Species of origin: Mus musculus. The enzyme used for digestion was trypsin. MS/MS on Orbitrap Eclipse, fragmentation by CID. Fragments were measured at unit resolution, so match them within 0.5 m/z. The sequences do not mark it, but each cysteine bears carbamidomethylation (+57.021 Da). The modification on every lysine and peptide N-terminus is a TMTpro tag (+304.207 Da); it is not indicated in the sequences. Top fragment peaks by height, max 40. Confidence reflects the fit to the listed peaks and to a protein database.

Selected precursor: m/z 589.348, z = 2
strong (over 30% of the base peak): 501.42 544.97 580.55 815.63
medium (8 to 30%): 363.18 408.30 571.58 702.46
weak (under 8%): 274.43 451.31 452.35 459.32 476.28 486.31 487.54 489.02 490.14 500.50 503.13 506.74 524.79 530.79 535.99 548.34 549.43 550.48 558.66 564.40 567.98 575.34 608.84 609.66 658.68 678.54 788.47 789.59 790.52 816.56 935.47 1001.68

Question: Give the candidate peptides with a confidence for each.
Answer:
- GQVLLWSA [near certain, 99%]

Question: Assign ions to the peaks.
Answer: [(363.18, "y3"), (476.28, "y4"), (571.58, "b3-H2O"), (580.55, "prec-H2O 2+"), (702.46, "b4"), (815.63, "b5"), (1001.68, "b6")]

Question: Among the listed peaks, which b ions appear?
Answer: b4, b5 and b6.

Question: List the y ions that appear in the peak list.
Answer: y3 and y4.